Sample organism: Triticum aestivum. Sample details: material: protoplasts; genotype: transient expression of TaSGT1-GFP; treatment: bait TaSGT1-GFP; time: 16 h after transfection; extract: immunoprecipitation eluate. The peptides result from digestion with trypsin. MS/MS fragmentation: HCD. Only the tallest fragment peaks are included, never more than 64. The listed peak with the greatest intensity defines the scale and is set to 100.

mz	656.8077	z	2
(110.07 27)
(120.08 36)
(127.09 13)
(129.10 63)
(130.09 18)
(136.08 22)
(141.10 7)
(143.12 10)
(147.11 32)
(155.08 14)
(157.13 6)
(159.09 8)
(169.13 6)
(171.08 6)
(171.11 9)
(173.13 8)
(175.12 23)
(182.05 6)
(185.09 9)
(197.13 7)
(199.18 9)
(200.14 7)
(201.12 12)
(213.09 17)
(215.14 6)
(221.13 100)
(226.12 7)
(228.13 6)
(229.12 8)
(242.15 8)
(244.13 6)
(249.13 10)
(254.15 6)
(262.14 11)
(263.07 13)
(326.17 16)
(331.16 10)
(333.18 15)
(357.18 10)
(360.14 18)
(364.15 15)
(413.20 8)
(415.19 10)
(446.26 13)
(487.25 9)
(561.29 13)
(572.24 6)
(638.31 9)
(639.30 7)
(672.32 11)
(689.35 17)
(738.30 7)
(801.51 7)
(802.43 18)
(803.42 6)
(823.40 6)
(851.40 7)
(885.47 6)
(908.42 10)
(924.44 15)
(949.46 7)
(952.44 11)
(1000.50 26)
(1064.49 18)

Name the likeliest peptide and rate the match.
TFDM(ox)IQDIADK
ID confidence: 0.99
Alternative assignments: none in contention

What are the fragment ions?
- 147.11: y1
- 262.14: y2
- 333.18: y3
- 446.26: y4
- 561.29: y5
- 689.35: y6
- 802.43: y7
- 949.46: y8
- 1064.49: y9
- 249.13: b2
- 364.15: b3
- 129.10: y1-H2O
- 130.09: y1-NH3
- 244.13: y2-H2O
- 672.32: y6-NH3
- 885.47: y8-CH4SO
- 1000.50: y9-CH4SO
- 221.13: a2
- 357.18: int(IQD)
- 120.08: imm F

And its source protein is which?
Histidine kinase/HSP90-like ATPase domain-containing protein (CFC21_078041, A0A9R1HX63), residues 461 to 471 (shared; other genes: 3).

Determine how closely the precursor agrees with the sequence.
The calculated value is m/z 656.8081, and the resulting error is -0.6 ppm.

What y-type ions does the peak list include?
y1, y2, y3, y4, y5, y6, y7, y8 and y9.

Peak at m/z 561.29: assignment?
At m/z 561.29: y5, corresponding to the last 5 residues (DIADK), charge 1+.